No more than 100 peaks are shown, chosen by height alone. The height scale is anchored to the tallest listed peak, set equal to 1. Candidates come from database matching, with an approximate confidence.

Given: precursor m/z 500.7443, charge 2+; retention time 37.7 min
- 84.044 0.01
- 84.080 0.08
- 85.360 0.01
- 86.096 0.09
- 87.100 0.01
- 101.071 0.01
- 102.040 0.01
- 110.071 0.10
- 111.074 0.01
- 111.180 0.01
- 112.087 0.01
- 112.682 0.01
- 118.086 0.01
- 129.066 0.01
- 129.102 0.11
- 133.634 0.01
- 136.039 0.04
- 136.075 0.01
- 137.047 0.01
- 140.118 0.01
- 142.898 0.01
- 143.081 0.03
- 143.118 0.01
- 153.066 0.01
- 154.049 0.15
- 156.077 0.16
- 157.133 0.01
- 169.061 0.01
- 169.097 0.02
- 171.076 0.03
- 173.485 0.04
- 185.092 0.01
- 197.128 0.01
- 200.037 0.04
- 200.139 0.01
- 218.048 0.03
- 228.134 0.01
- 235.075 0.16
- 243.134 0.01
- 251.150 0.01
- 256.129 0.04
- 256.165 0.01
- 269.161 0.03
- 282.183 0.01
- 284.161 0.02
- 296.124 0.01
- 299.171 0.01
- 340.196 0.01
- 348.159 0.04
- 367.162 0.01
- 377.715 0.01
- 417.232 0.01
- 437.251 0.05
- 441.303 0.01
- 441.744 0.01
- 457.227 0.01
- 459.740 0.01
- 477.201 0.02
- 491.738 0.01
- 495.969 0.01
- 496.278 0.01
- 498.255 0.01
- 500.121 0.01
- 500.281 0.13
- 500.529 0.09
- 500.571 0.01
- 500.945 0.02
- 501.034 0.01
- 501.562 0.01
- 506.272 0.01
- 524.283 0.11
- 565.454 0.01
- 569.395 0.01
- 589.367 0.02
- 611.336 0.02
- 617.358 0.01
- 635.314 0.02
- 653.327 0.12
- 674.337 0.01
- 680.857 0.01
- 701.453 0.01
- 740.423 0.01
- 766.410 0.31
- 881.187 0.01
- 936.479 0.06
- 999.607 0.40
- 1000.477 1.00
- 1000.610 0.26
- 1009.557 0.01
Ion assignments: 156.077 y1; 269.161 y2; 340.196 y3; 437.251 y4; 524.283 y5; 653.327 y6; 766.410 y7; 457.227 y8 2+; 235.075 b2; 348.159 b3; 477.201 b4; 251.150 y2-H2O; 506.272 y5-H2O; 635.314 y6-H2O; 171.076 b2-CH4SO; 284.161 b3-CH4SO; 491.738 prec-H2O 2+; 1000.477 prec; 256.129 int. SPA; 282.183 int. PAL; 84.044 imm E-H2O; 86.096 imm L/I; 110.071 imm H; 87.100 imm L/I 13C; 111.074 imm H 13C
Best candidate: SM(ox)LESPALH (very high)
Modified residues: oxidation on M2 | Elemental formula: C42H69N11O15S | Calculated monoisotopic mass: 999.4695 Da | Intensity explained: 55%

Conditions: The sample originates from Homo sapiens. Sample conditions: run type: fraction series; strain: SK-N-MC expressing HLA-A*02:01; material: cells; health: Ewing sarcoma; treatment: untreated; extract: HLA class I peptides (bb7.2 immunoprecipitation); fraction: 6. Proteolytic digestion was not part of the sample preparation. The data come from Orbitrap Fusion.